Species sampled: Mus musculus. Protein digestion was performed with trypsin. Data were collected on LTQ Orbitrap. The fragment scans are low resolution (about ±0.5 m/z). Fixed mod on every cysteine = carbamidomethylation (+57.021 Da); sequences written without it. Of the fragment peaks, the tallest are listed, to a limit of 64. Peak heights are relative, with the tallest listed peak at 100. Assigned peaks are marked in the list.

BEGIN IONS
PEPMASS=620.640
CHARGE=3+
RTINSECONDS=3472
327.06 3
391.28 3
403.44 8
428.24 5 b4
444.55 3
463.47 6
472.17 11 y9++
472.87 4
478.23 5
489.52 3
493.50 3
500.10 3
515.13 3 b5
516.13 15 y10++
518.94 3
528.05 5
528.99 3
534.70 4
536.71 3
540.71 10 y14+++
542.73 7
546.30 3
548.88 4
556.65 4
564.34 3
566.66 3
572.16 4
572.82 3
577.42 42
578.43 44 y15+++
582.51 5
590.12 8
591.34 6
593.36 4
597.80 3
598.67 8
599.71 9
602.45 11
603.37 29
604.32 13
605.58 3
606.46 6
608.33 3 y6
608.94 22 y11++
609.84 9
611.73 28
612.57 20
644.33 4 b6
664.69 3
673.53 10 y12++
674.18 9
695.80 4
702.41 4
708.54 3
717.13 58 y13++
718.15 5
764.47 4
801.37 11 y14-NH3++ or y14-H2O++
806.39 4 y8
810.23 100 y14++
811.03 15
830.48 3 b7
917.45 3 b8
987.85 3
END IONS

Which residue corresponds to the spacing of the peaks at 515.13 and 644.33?
The step is 129.20; glutamate (E) has residue mass 129.04 and matches it.

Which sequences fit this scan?
* AGIWSEWSHPTAASTPR[+6.0201] (very high, 99%)

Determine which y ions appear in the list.
y6, y8, y9, y10, y11, y12, y13, y14 and y15.

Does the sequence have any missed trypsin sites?
None present.